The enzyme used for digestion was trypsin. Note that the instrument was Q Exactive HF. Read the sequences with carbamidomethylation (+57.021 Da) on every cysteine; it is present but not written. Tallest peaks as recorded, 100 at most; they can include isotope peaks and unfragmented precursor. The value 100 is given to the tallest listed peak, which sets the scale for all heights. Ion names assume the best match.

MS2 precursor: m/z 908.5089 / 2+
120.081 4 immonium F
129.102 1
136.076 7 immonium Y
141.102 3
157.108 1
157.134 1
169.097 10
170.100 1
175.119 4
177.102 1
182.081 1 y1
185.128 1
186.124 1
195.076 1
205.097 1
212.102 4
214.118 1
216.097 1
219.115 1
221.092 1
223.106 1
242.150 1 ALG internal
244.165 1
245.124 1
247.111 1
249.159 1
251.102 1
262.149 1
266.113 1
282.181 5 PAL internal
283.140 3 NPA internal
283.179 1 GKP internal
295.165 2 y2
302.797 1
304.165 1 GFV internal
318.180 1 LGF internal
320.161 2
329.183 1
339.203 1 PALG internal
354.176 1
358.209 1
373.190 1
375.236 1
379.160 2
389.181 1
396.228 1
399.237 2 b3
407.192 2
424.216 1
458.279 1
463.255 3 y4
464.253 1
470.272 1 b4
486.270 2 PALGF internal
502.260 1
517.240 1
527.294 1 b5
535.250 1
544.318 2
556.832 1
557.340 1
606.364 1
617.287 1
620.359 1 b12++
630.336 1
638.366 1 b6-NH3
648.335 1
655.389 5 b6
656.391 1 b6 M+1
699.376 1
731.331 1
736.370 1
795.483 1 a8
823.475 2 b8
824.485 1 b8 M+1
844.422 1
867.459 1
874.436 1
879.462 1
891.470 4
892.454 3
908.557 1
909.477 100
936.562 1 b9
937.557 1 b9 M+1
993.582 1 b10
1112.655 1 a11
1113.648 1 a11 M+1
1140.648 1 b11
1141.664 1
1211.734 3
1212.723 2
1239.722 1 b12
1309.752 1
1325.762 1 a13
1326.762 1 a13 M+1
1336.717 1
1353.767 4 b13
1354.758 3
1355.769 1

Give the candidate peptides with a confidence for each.
RLEAGKPALGFVNPALY 99%

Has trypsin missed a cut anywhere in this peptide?
1; cleavage was missed after R1.

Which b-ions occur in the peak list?
b3, b4, b5, b6, b8, b9, b10, b11, b12 and b13.

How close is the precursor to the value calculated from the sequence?
Against the calculated m/z of 908.5094, the error is -0.6 ppm.

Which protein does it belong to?
Tripeptidyl peptidase I (PROFUN_10741, A0A2P6N7X9, Planoprotostelium fungivorum), residues 491 to 507.